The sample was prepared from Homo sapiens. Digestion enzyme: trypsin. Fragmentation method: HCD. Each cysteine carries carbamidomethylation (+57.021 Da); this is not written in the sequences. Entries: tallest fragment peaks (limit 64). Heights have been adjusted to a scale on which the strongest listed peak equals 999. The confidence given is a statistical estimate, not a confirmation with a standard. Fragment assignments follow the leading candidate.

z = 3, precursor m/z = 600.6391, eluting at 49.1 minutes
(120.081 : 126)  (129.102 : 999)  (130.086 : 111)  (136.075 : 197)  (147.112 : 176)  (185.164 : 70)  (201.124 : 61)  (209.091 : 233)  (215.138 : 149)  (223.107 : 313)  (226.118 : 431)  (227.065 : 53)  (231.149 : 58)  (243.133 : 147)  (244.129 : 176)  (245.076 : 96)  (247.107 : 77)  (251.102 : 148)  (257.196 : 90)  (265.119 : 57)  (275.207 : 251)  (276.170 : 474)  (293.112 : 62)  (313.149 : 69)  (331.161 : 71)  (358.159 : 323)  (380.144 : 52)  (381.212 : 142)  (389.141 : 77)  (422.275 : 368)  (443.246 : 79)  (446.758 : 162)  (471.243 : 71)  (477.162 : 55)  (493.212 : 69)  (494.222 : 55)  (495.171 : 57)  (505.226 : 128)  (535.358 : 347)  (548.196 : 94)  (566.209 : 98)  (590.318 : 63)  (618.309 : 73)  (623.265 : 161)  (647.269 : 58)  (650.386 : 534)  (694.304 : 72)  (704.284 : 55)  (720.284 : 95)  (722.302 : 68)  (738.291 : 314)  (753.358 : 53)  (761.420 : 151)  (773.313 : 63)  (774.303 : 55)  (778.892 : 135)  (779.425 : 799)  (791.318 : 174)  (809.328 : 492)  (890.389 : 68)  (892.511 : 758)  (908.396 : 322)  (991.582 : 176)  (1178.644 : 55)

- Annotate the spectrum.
  147.112 y(1) +K, 275.207 y(2) +K, 422.275 y(3) +F, 535.358 y(4) +I, 650.386 y(5) +D, 779.425 y(6) +E, 892.511 y(7) +L, 446.758 y(7)(2+), 991.582 y(8) +V, 778.892 y(13)(2+), 244.129 b(2) +DK, 331.161 b(3) +S, 494.222 b(4) +Y, 623.265 b(5) +Q(deam), 738.291 b(6) +D, 809.328 b(7) +A, 908.396 b(8) +V, 129.102 y(1)-H2O, 130.086 y(1)-NH3, 257.196 y(2)-H2O, 761.420 y(6)-H2O, 381.212 y(6)-H2O(2+), 226.118 b(2)-H2O, 313.149 b(3)-H2O, 720.284 b(6)-H2O, 791.318 b(7)-H2O, 890.389 b(8)-H2O, 215.138 int LE-CO, 223.107 int SY-CO, 243.133 int LE, 245.076 int Q(deam)D, 251.102 int SY, 265.119 int YQ(deam)-CO, 276.170 int FK, 293.112 int YQ(deam), 358.159 int LED, 380.144 int SYQ(deam), 471.243 int LEDI, 495.171 int SYQ(deam)D, 505.226 int EDIF, 120.081 immonium F, 136.075 immonium Y

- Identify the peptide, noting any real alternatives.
  DKSYQ(deam)DAVLEDIFKK (confidence 99%)

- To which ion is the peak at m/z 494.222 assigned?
  That peak, m/z 494.222, is b(4): the first 4 residues (DKSY), charge 1+.